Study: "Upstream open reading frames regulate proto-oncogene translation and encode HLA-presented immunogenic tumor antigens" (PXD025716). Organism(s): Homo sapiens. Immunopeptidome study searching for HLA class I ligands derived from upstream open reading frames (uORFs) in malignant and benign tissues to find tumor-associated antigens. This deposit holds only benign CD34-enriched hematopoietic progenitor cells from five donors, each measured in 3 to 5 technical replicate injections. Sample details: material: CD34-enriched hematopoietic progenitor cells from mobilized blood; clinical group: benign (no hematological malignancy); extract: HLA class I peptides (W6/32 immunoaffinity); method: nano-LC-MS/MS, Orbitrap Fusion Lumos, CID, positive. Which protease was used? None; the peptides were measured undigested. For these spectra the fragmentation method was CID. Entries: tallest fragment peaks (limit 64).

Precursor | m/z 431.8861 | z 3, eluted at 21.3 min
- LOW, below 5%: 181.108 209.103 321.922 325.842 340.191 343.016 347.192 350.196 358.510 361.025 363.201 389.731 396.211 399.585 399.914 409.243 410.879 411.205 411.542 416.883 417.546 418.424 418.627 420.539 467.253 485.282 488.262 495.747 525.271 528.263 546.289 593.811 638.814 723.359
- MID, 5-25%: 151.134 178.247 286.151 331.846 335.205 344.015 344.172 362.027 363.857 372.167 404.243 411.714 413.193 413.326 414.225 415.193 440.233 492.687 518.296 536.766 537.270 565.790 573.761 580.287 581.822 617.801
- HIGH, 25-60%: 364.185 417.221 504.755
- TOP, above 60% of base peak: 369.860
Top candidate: REERTFRNW (confidence 0.90)
Modifications: none; Molecular formula: C56H84N20O16; Bond coverage: 4 of 8; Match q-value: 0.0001; Precursor neutral mass: 1292.636 Da
Annotation: 504.755 (y7 2+) | 286.151 (b2) | 440.233 (y6 2+) | 537.270 (b8-NH3 2+ 13C) | 536.766 (b8-NH3 2+) | 415.193 (b3) | 495.747 (y7-H2O 2+) | 723.359 (y5) | 488.262 (b7 2+)